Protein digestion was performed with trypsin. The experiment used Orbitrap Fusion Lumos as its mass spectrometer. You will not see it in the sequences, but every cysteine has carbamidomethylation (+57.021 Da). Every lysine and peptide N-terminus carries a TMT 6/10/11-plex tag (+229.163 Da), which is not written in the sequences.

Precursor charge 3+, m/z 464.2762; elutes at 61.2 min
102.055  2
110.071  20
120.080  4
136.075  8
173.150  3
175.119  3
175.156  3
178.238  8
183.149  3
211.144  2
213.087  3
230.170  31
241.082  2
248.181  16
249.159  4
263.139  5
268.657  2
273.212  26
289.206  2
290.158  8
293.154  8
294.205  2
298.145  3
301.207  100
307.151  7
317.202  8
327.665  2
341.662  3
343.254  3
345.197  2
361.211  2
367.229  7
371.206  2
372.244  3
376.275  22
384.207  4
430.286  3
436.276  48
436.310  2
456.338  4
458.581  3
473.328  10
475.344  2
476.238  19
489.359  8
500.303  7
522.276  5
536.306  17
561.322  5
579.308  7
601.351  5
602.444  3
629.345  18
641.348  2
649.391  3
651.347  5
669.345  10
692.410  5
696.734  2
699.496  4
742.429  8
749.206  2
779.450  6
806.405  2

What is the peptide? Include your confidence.
AAQELLCK
Estimated probability: 99%

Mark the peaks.
102.055 imm E
230.170 cleaved tag
268.657 y2 2+
273.212 a1
301.207 b1
372.244 b2
376.275 y1
500.303 b3
536.306 y2
601.351 a4
629.345 b4
649.391 y3
742.429 b5

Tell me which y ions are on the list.
y1, y2 and y3.

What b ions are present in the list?
b1, b2, b3, b4 and b5.